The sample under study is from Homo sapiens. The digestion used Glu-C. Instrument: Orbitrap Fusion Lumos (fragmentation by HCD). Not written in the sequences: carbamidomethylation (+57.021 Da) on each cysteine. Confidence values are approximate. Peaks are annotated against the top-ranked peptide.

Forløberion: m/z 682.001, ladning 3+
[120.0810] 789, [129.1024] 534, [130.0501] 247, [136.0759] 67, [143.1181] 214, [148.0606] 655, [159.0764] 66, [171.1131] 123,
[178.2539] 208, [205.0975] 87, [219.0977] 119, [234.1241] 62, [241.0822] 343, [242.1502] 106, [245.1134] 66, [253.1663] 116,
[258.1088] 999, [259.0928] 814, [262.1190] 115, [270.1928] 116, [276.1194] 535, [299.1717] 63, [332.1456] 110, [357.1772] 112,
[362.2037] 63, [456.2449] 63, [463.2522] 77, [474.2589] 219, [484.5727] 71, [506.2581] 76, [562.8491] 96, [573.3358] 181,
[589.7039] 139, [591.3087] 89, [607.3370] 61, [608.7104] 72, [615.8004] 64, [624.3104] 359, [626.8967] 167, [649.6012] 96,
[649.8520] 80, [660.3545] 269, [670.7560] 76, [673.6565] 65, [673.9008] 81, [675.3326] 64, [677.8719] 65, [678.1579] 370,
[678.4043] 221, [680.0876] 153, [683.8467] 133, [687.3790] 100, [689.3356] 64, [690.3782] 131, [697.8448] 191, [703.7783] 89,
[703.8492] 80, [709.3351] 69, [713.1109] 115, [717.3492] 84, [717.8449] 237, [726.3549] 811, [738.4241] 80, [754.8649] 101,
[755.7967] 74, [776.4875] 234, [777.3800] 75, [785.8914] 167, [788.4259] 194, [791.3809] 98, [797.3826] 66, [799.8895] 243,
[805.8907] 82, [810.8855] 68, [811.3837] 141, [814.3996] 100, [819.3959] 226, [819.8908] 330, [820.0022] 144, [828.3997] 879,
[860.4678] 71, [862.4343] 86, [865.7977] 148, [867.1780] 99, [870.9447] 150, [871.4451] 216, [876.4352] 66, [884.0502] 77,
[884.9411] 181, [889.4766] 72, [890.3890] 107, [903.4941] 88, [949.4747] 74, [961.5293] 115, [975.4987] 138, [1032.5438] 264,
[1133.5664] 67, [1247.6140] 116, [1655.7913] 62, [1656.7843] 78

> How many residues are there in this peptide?
18 residues long.

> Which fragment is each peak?
148.0606 = y1 +E, 276.1194 = y2 +Q, 797.3826 = y7, 270.1928 = b2 +LR, 860.4678 = b7, 975.4987 = b8 +D, 1133.5664 = b10 +TG, 1247.6140 = b11 +N, 624.3104 = b11^2+, 697.8448 = b12^2+ +F, 726.3549 = b13^2+ +G, 799.8895 = b14^2+ +F, 1655.7913 = b15 +G, 828.3997 = b15^2+, 884.9411 = b16^2+ +I, 130.0501 = y1-H2O, 258.1088 = y2-H2O, 259.0928 = y2-NH3, 253.1663 = b2-NH3, 615.8004 = b11-NH3^2+, 689.3356 = b12-NH3^2+, 717.3492 = b13-H2O^2+, 717.8449 = b13-NH3^2+, 791.3809 = b14-NH3^2+, 819.3959 = b15-H2O^2+, 819.8908 = b15-NH3^2+, 876.4352 = b16-NH3^2+, 143.1181 = int GI-CO, 159.0764 = int TG, 171.1131 = int GI, 205.0975 = int FG, 234.1241 = int NF-CO, 242.1502 = int IQ, 262.1190 = int NF, 299.1717 = int GIQ, 120.0810 = immonium F, 1656.7843 = b15 iso1

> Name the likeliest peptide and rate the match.
LRKNNFSDTGNFGFGIQE
Posterior probability: 99%

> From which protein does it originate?
Large ribosomal subunit protein uL5 (RPL11, P62913), residues 94 to 111.

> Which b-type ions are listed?
b2, b7, b8, b10, b11, b12, b13, b14, b15 and b16.

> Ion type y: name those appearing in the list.
y1, y2 and y7.

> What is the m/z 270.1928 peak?
For m/z 270.1928, the assignment is b2: the first 2 residues (LR), charge 1+.